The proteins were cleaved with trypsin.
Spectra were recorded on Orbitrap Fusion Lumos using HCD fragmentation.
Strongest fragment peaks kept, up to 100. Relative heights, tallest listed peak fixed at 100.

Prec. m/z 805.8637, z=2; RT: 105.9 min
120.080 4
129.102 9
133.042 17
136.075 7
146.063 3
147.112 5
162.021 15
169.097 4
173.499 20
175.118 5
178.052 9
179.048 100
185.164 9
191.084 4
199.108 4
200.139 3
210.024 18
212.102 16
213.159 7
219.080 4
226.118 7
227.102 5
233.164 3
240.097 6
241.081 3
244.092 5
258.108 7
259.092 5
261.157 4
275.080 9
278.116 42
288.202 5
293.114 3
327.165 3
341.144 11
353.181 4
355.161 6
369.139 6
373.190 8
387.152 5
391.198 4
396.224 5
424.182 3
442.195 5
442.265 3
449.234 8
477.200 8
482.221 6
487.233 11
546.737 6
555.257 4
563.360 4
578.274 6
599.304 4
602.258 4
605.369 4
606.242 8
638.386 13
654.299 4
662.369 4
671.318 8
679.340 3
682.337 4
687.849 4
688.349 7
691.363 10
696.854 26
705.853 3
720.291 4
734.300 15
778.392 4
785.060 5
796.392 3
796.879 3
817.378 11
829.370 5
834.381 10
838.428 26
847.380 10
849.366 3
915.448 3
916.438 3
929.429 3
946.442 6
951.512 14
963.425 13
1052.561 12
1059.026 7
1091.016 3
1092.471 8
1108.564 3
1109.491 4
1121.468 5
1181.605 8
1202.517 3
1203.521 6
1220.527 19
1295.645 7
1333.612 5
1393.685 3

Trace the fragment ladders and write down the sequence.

In neutral form, the 2+ precursor at m/z 805.8637 has a mass of 1609.713 Da.

y series, C-terminal residue first, counted from water plus a proton (19.018):
y1 179.048: +160.030 = C(+57.02)
y2 278.116: +99.068 = V
y3 391.198: +113.082 = L/I
Remaining mass between the last y ion and MH+: 1219.52 = an unassigned stretch

b series, read from the N-terminus, beginning at a proton (1.007):
b2 213.159: +212.152 = a gap that may be L/I + V (this step gives no order)
b3 373.190: +160.031 = C(+57.02)
b4 487.233: +114.043 = N
b6 671.318: +184.085 = a gap that may be P + S (this step gives no order)
b7 834.381: +163.063 = Y
b8 963.425: +129.044 = E
b9 1092.471: +129.046 = E
b10 1220.527: +128.056 = Q
b11 1333.612: +113.085 = L/I
Beyond the last b ion, up to the whole peptide (MH+, less water): 259.10 = a gap that may be C(+57.02) + V, or M + Q (this step gives no order)

Result: <212.152>C(+57.02)N<184.085>YEEQLVC(+57.02), incomplete where a mass is shown. Any L could be I.

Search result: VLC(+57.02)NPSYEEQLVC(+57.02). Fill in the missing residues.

- VL: calculated 212.152, observed 212.152
- PS: calculated 184.085, observed 184.085
Whole peptide: calculated 1609.712 Da, measured 1609.713.

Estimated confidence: 0.99
Fragment ions: y1 at 179.048, y2 at 278.116, y3 at 391.198, b2 at 213.159, b3 at 373.190, b4 at 487.233, b6 at 671.318, b7 at 834.381, b8 at 963.425, b9 at 1092.471, b10 at 1220.527, b11 at 1333.612, b6-17 at 654.299, b10-18 at 1202.517, a2 at 185.164, internal EEQ-18 at 369.139, internal EEQ at 387.152, internal PSYE at 477.200, internal PSYEE at 606.242, internal PSYEEQ at 734.300, immonium C(cam) at 133.042, immonium Y at 136.075
Likely interfering peptide: MSPNETLFLESTNK, charge 2, m/z 805.89; its peaks: y1 at 147.112, b2 at 219.080, y2 at 261.157, y4 at 449.234, y5 at 578.274, y6 at 691.363, y7 at 838.428, y8 at 951.512, y9 at 1052.561, y10 at 1181.605, y11 at 1295.645